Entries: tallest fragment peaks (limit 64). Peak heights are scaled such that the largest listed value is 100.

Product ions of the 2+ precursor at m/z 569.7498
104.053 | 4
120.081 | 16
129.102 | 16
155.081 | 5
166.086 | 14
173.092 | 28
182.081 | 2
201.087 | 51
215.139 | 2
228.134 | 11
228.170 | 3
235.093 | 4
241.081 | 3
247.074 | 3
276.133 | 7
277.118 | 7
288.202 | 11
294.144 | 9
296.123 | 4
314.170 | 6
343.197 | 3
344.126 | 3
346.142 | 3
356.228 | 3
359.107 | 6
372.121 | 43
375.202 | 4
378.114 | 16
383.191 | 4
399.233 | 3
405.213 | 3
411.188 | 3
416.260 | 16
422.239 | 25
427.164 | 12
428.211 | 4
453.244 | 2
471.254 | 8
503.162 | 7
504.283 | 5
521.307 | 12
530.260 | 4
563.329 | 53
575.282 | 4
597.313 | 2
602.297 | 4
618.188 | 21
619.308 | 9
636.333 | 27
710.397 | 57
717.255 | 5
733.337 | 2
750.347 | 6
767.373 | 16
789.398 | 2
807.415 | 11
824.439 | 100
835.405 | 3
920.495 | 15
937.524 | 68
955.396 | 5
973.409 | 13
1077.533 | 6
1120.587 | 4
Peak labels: 104.053 immonium M, 120.081 immonium F, 166.086 y1+, 241.081 b2+, 276.133 y2-H2O+, 277.118 y2-NH3+, 294.144 y2+, 343.197 internal DVK, 344.126 a3+, 346.142 internal MDV, 356.228 internal VKQ, 372.121 b3+, 378.114 internal MMD, 405.213 y3-NH3+, 422.239 y3+, 471.254 internal DVKQ, 503.162 b4+, 504.283 y4-NH3+, 521.307 y4+, 618.188 b5+, 619.308 y5-NH3+, 636.333 y5+, 717.255 b6+, 750.347 y6-NH3+, 767.373 y6+, 955.396 b8-H2O+, 973.409 b8+
Top candidate: [-17.0265]-QEMMDVKQF - 99%
PTMs: cyclisation to pyroglutamate on the N-terminus
Theoretical neutral mass: 1137.4835 Da
Precursor mass error: +1.4 ppm
Explained intensity: 35%
Cleavages seen: 7 of 8
Protein's organism: Homo sapiens
Order taken from the database: Q1-E2

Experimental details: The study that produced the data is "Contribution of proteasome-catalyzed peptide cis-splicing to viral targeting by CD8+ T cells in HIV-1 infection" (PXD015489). Organism: Homo sapiens. Experimental condition: strain: C8166; material: T cell line cells; treatment: HIV-1 IIIB infection; extract: HLA class I-bound peptides (W6/32 immunoprecipitation). No protease digestion was performed before the peptides were measured. The instrument in this experiment was Orbitrap Fusion Lumos.